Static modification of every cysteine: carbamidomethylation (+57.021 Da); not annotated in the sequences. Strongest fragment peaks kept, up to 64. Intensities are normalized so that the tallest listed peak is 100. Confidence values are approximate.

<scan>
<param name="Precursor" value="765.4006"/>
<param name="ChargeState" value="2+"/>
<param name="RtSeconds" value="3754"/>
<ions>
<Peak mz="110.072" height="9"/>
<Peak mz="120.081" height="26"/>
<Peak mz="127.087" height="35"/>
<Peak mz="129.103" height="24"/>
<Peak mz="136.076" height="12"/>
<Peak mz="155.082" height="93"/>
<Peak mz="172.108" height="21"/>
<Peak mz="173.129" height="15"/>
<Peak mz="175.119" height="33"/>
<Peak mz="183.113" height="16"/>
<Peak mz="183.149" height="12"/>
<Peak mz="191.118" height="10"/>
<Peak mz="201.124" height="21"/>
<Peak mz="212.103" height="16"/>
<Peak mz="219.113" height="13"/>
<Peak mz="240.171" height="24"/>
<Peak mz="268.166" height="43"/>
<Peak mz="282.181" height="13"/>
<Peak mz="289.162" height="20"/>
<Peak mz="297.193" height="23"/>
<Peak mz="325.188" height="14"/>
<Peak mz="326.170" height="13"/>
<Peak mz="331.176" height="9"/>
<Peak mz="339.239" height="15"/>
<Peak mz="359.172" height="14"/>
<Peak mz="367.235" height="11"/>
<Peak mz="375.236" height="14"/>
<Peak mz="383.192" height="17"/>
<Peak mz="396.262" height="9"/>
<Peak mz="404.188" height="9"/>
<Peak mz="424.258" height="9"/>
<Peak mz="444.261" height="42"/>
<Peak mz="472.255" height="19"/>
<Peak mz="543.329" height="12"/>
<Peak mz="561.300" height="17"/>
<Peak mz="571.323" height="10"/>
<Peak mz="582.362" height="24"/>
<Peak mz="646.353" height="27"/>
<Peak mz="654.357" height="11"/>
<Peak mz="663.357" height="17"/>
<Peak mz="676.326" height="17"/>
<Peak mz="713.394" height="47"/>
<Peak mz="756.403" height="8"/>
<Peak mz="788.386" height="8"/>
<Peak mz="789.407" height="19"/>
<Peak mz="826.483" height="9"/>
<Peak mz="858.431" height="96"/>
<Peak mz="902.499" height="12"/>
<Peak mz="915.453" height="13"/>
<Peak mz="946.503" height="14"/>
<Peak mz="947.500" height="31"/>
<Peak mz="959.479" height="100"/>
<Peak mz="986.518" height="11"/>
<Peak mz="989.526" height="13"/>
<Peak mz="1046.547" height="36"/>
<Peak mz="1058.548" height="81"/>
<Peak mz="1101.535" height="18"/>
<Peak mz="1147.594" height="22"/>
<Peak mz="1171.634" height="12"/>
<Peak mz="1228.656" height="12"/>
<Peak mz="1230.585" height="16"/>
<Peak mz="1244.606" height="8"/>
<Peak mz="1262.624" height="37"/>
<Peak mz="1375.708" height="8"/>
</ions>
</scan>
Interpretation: FGPGLVTPDTLQER (high)
Modifications: none | Calculated monoisotopic mass: 1528.7886 Da | Precursor error: -1.2 ppm | Share of listed intensity explained: 43% | Bonds covered: 8 of 13 | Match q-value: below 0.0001 | From protein: Ribonuclease J (rnj, Q1DC87) | Organism: Myxococcus xanthus | Neutral mass: 1528.787 Da | Residues whose order the peaks leave open: F1-G2, P8-D9, T10-E13
Peak annotations: 175.119 (y1); 646.353 (y5); 858.431 (y7); 959.479 (y8); 1058.548 (y9); 1171.634 (y10); 1228.656 (y11); 663.357 (y12++); 359.172 (b4); 472.255 (b5); 571.323 (b6); 654.357 (b7-H2O); 331.176 (a4); 444.261 (a5); 543.329 (a6); 756.403 (parent-H2O++); 212.103 (int GPG); 268.166 (int PGL); 325.188 (int GPGL); 367.235 (int PGLV); 120.081 (imm F)
Further peaks fit a co-eluting peptide: VTVEDCLPLVDNR (2+), giving 201.124 (b2); 289.162 (y2); 404.188 (y3); 713.394 (y6); 826.483 (y7); 1101.535 (y9); 1230.585 (y10)

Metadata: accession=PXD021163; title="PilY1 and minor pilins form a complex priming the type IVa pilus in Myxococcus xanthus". Source organism: Myxococcus xanthus DK 1622. Digestion: trypsin. The measurements were made on Q Exactive.